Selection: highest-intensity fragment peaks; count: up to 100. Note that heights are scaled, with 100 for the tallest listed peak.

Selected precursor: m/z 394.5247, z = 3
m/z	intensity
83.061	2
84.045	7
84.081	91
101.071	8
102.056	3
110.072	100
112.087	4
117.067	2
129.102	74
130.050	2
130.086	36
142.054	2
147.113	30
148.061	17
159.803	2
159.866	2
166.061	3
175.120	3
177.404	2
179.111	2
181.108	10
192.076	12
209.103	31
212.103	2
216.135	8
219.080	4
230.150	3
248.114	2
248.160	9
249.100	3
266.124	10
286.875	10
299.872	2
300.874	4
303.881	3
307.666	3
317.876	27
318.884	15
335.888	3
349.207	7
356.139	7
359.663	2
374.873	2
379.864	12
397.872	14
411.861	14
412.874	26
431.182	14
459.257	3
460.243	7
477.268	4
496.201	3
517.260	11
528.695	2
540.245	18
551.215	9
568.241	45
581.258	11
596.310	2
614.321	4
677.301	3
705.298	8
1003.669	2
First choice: RC[Carbamidomethyl]NHHQTTK
Chance of being right: 0.99
Error: +0.3 ppm
Taxon: Homo sapiens
Precursor neutral mass: 1180.552 Da
Residues whose order the peaks leave open: R1-N3
Interpreted peaks: 147.113: y1, 248.160: y2, 349.207: y3, 477.268: y4, 614.321: y5, 307.666: y5++, 431.182: b3, 568.241: b4, 705.298: b5, 129.102: y1-H2O, 130.086: y1-NH3, 230.150: y2-H2O, 459.257: y4-H2O, 460.243: y4-NH3, 596.310: y5-H2O, 551.215: b4-NH3, 540.245: a4, 677.301: a5, 84.045: immonium Q-NH3, 84.081: immonium K-NH3, 101.071: immonium Q, 110.072: immonium H, 112.087: immonium R-NH3

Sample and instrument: The sample was taken from Homo sapiens. Sample details: material: cell line; strain: JHOS2. The digestion used trypsin. Fragmentation: HCD.